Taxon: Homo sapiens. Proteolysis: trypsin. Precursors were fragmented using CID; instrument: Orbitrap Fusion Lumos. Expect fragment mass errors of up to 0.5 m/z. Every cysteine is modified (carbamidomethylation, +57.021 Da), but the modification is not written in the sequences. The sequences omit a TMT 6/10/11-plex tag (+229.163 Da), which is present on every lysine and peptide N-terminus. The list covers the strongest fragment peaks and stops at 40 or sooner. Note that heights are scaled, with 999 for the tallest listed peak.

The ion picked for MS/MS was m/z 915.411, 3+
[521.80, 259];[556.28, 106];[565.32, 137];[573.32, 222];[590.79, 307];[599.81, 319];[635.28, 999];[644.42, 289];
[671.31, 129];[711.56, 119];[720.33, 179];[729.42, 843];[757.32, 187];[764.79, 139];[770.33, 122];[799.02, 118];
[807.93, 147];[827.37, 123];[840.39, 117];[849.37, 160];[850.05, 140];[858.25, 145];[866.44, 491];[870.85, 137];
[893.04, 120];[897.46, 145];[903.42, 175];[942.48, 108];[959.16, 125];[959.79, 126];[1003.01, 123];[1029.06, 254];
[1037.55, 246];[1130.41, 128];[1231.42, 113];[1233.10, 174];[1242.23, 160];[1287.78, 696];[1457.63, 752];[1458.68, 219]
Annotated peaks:
ion	m/z
y13++ or y7-H3PO4	729.42
y13	1457.63
b11	1287.78
b11++	644.42
b8++	521.80
b19-H3PO4++	1037.55
y5	573.32
y13 13C	1458.68
b13++	757.32
y13-H2O++	720.33
b22-H2O++	1233.10
b22++	1242.23
b15-H2O++	849.37
b14++	807.93
b15++	858.25
y14++	764.79
b9++	565.32
y10	1130.41
b17++	959.79
y7	827.37
b18++	1003.01
b16-H2O++	893.04
b14-H2O++	799.02
y11	1231.42
y8	942.48
y5-NH3 or b9-H2O++	556.28
Candidate: HTGMASIDSSAPETTSDSS(ph)PTLSR - high; HTGMASIDSSAPETTSDS(ph)SPTLSR - very low
Localization is not certain.
Modifications: phosphorylation on S19
Molecular formula: C105[13C]4H180N30[15N]O47PS
Intensity explained: 63%
Backbone bonds with an ion: 12 of 23
Organism: Homo sapiens
Precursor neutral mass: 2743.211 Da
Residues the ladder does not order: H1-D8, P12-E13, P20-L22, S23-R24